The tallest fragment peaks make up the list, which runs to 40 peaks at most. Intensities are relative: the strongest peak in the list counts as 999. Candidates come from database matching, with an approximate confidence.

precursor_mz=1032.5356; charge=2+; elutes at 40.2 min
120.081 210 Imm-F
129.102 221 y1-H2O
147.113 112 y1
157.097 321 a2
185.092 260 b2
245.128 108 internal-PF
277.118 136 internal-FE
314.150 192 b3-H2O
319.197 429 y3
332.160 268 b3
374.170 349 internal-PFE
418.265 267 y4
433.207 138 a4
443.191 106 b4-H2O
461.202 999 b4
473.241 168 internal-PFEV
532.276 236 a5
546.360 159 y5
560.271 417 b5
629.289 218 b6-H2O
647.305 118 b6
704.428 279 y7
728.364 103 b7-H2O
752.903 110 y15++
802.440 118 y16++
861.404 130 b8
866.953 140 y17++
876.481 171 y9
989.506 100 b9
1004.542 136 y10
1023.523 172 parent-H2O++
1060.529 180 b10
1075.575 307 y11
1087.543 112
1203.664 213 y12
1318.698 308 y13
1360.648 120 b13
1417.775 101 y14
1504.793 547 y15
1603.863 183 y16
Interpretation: SPFEVSVDKAQGDASKVTAK (confidence 0.99)
Modifications: none | Elemental formula: C89H146N24O32 | Calculated monoisotopic mass: 2063.0535 Da | Share of listed intensity explained: 99% | Protein's organism: Homo sapiens | Neutral mass: 2063.057 Da | Order taken from the database: S1-P2, G12-D13, A14-S15, T18-A19

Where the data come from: The specimen is from Homo sapiens. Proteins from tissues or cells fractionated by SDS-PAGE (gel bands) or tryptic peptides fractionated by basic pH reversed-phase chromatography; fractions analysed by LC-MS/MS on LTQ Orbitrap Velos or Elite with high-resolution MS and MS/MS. The sample: clinical group: histologically normal; time: fetal; material: ovary; extract: basic reversed-phase peptide fractionation; method: basic reversed-phase fractionation, LTQ Orbitrap Elite; fraction: 05. The enzyme used for digestion was trypsin. Fragmentation type: HCD.